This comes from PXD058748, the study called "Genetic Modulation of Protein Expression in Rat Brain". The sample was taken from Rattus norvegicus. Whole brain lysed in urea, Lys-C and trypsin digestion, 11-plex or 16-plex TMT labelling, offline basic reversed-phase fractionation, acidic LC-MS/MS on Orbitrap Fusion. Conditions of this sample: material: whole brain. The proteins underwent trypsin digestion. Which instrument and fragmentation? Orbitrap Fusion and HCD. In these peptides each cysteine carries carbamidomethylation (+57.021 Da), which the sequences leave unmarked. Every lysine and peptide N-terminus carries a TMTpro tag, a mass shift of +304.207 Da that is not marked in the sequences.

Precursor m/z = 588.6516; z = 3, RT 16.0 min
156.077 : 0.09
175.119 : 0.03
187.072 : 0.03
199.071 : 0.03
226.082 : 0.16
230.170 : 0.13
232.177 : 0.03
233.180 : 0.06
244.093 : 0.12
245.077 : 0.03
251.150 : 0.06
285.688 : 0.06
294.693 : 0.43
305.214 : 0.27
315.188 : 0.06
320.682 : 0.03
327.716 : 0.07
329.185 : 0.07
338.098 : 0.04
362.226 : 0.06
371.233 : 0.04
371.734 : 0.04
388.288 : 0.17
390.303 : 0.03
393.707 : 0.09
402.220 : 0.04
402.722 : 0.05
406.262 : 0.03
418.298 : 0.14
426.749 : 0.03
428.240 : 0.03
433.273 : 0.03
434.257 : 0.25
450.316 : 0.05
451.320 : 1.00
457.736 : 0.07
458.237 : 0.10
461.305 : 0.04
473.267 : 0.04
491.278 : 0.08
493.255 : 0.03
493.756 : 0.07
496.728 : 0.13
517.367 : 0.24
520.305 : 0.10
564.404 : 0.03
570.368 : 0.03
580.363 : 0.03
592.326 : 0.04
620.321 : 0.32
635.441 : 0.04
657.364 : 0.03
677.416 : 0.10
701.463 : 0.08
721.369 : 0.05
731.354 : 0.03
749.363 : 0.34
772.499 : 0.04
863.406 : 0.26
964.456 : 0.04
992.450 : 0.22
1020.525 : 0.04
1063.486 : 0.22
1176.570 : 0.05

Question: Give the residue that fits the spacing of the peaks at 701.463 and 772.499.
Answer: Observed difference: 71.036. Matching residue: alanine (A). Residue mass: 71.037.

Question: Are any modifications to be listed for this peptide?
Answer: No modifications to list.

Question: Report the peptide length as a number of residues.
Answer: It has 10 residues.

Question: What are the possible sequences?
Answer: EGEENEALHK (confidence 0.99)

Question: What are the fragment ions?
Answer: {"187.072": "int. GE", "226.082": "int. EN-H2O", "244.093": "int. EN", "251.150": "int. LH", "294.693": "y2²⁺", "305.214": "cleaved tag", "406.262": "a1", "434.257": "b1", "451.320": "y1", "473.267": "b2-H2O", "491.278": "b2", "570.368": "y2-H2O", "592.326": "a3", "620.321": "b3", "701.463": "y3", "721.369": "a4", "731.354": "b4-H2O", "749.363": "b4", "772.499": "y4", "863.406": "b5", "964.456": "a6", "992.450": "b6", "1063.486": "b7", "1176.570": "b8"}

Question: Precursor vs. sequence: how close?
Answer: Against the calculated m/z of 588.6522, the error is -1.0 ppm.

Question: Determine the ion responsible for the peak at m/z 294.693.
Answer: For m/z 294.693, the assignment is y2²⁺: the last 2 residues (HK), charge 2+.